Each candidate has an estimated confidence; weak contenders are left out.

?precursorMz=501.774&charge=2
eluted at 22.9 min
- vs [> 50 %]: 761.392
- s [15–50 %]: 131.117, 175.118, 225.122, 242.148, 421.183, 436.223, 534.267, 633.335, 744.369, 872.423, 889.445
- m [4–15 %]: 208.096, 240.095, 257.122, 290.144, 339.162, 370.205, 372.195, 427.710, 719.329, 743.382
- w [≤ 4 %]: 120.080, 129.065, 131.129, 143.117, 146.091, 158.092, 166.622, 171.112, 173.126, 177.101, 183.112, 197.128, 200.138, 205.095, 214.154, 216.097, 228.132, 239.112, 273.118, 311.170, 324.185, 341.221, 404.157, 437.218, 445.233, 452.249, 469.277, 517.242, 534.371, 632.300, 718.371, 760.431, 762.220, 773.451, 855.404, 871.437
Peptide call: IQQVLMDR [confident]
Modifications: none; Matched intensity: 79%; Bonds covered: 7 of 7; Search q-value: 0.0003; Residues the ladder does not order: none
Ion assignments: y1-NH3 158.092; y1 175.118; internal QV-CO 200.138; a2 214.154; b2-NH3 225.122; internal QV 228.132; b2 242.148; internal QQ 257.122; y2-NH3 273.118; y2 290.144; b3 370.205; y6-H2O 2+ 372.195; y3-NH3 404.157; y3 421.183; y7-H2O 2+ 436.223; y7 2+ 445.233; b4-NH3 452.249; b4 469.277; y4-NH3 517.242; y4 534.267; y5 633.335; y6-H2O 743.382; y6-NH3 744.369; y6 761.392; y7-H2O 871.437; y7-NH3 872.423; y7 889.445

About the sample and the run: The enzyme used for digestion was trypsin. Acquired on Orbitrap Exploris 480 with HCD.